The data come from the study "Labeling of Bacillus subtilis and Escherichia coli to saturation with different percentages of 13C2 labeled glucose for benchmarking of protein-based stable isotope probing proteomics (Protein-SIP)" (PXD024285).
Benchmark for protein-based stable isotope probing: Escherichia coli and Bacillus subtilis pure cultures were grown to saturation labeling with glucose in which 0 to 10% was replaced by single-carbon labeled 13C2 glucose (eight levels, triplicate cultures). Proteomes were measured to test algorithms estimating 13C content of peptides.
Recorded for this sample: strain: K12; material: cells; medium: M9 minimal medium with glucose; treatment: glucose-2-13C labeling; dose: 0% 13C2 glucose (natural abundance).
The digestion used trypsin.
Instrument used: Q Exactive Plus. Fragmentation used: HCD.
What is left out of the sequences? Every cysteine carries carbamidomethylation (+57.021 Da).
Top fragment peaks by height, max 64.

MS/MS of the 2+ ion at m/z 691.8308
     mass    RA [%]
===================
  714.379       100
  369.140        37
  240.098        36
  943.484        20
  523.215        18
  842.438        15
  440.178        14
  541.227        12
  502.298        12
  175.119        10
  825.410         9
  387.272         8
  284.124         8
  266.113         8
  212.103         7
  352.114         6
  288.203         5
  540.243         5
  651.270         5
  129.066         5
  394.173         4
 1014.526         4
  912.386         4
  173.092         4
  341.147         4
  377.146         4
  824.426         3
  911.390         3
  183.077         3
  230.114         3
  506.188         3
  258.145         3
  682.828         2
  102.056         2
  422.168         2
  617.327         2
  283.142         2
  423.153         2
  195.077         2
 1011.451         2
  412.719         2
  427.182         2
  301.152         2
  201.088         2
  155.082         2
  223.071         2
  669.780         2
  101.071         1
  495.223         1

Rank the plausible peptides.
(pyro)-QQEATQPDDVIR
Match confidence: very high, 99%
Next best: none

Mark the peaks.
y1 = 175.119, y2 = 288.203, y3 = 387.272, y4 = 502.298, y5 = 617.327, y6 = 714.379, y7 = 842.438, y8 = 943.484, y9 = 1014.526, b2 = 240.098, b3 = 369.140, b4 = 440.178, b5 = 541.227, y7-H2O = 824.426, y7-NH3 = 825.410, y7-H2O++ = 412.719, b2-NH3 = 223.071, b3-NH3 = 352.114, b4-H2O = 422.168, b4-NH3 = 423.153, b5-H2O = 523.215, b6-H2O = 651.270, a2 = 212.103, a3 = 341.147, parent-H2O++ = 682.828, internal AT-H2O = 155.082, internal AT = 173.092, internal EA-H2O = 183.077, internal EA = 201.088, internal TQ = 230.114, internal ATQ-H2O = 283.142, internal ATQ = 301.152, internal PDDV = 427.182, Imm-Q = 101.071, Imm-E = 102.056

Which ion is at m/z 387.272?
The signal at m/z 387.272 is annotated y3: the last 3 residues (VIR), charge 1+.

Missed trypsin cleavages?
It has none.

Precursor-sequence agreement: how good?
Error in ppm: -0.2 (calculated m/z 691.8310).